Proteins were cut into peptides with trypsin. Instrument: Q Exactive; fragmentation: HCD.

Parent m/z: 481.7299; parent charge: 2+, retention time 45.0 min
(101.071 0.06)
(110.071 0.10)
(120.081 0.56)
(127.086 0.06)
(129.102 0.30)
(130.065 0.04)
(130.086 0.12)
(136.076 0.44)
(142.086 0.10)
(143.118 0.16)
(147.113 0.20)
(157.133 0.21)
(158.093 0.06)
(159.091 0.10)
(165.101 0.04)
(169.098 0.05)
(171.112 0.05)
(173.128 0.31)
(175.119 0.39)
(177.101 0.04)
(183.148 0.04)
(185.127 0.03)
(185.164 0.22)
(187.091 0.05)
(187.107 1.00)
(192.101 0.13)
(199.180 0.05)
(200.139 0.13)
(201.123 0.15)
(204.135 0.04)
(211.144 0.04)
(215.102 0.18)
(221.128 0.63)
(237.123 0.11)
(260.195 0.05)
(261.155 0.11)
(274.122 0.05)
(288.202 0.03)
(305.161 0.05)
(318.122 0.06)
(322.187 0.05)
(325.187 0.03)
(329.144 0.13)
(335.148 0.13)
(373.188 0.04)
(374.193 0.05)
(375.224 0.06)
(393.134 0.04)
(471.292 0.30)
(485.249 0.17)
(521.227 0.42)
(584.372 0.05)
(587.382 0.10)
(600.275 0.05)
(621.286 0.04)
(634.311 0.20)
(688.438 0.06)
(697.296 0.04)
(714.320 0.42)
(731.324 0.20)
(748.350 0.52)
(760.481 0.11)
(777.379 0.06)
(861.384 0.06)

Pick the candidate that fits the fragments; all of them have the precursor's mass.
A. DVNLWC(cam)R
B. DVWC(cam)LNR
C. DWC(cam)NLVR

Option A. Matched b and y ions: 7 for A, 3 for B and 1 for C.

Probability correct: 99%
What each peak is: 175.119 = y1 +R | 335.148 = y2 +C(cam) | 521.227 = y3 +W | 634.311 = y4 +L | 748.350 = y5 +N | 215.102 = b2 +DV | 329.144 = b3 +N | 158.093 = y1-NH3 | 318.122 = y2-NH3 | 731.324 = y5-NH3 | 187.107 = a2 | 159.091 = imm(W)